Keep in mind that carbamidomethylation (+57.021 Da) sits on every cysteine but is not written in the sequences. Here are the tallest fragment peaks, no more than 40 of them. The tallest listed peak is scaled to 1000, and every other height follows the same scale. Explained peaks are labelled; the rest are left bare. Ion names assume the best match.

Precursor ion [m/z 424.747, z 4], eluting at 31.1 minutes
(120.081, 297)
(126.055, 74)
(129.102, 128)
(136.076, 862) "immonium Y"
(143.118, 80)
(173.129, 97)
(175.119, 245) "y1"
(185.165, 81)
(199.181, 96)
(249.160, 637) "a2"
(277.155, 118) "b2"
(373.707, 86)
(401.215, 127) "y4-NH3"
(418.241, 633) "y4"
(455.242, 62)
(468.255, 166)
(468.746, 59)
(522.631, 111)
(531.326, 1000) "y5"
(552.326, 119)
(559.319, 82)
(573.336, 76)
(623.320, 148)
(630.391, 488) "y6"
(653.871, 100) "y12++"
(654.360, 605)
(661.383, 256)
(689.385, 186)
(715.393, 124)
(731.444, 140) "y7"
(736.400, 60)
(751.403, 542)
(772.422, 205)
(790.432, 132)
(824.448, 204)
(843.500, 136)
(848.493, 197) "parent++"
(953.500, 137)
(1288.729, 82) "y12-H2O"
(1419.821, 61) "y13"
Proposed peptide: LYLARPNHTVIGSVR
Estimated probability: 99%
Close rivals: -
Modifications: none
Formula: C76H126N24O20
Calculated mass: 1694.9580 Da
Cleavages seen: 7 of 14
Source protein: NAD(P)-binding protein (SMACR_12125, A0A8S9A100)
Protein positions: 25-39
Residues the ladder does not order: L1-Y2, A4-H8, G12-V14

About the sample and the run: Source organism: Sordaria macrospora. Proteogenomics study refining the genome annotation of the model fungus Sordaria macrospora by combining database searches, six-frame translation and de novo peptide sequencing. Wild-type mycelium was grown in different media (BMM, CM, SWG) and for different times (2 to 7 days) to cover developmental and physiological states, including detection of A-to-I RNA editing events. Conditions of this sample: strain: R19027 (wild type); genotype: wild type; genome: PRJNA391581; material: mycelium; time: 7 days; medium: BMM liquid medium; method: trypsin digestion, pH 8. The enzyme used for digestion was trypsin.